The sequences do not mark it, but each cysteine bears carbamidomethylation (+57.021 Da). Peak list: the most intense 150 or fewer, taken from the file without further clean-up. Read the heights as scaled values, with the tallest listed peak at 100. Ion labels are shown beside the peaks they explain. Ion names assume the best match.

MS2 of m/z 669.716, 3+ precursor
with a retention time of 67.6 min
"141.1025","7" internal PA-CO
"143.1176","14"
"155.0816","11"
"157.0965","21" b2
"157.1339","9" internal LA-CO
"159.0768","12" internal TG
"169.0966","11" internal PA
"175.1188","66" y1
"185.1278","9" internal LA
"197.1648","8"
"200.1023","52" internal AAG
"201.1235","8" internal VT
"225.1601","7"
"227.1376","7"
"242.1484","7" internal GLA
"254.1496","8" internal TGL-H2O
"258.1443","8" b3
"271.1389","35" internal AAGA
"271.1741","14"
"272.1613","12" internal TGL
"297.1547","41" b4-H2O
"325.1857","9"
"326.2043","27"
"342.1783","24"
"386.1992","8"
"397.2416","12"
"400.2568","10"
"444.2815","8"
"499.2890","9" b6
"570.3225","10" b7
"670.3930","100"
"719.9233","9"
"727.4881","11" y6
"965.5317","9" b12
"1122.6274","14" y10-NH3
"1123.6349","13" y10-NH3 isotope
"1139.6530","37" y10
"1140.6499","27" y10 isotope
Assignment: GVTGLAAGAAVPAEDIALVRR
Assignment confidence: medium, 65%
Other possibilities: GVTGLAAGAAVPAEDLALVRR (very low, 20%)
The sequence fits with Ile and with Leu.
Observed mass: 2006.126 Da

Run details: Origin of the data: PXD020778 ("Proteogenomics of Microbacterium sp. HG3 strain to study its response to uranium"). Taxon: Microbacterium sp. The study examines the proteome of Microbacterium sp. HG3 exposed to 10 µM uranyl nitrate compared with unexposed control cultures. Samples were taken 30 min, 4 h and 24 h after exposure, and spectra were searched against a protein database derived from the strain's complete genome. Sample details: strain: HG3. Proteins were cut into peptides with trypsin. Acquired on Q Exactive HF.